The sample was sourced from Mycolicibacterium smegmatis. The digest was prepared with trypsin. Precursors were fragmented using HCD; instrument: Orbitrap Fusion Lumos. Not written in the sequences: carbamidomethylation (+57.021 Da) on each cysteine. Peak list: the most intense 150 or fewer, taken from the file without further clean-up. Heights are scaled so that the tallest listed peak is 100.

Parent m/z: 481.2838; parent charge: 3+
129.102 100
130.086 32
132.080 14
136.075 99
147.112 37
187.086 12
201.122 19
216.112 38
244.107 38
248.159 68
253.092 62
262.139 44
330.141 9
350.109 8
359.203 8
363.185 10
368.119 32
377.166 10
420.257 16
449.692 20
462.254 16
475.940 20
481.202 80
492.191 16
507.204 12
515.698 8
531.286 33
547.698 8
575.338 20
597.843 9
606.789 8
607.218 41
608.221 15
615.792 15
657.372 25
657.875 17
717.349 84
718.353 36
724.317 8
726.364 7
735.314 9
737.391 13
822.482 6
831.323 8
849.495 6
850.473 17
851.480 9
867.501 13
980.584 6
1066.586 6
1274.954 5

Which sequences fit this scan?
KLRPGDSLLVDTK (confidence 99%)

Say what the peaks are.
m/z 129.10: y1-H2O
m/z 130.09: y1-NH3
m/z 147.11: y1
m/z 248.16: y2
m/z 363.19: y3
m/z 462.25: y4
m/z 575.34: y5
m/z 597.84: b11++
m/z 657.37: y12++
m/z 657.88: y12++ isotope
m/z 737.39: b7-NH3
m/z 849.50: b8-H2O
m/z 850.47: b8-NH3
m/z 851.48: b8-NH3 isotope
m/z 867.50: b8
m/z 980.58: b9

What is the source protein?
Proteasome-associated ATPase (mpa, A0QZ54), residues 217 to 229.

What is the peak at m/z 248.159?
Ion: y2. m/z: 248.159. Corresponds to the last 2 residues (TK), charge 1+.

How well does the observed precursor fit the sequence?
Computed m/z 481.2840, giving -0.3 ppm error.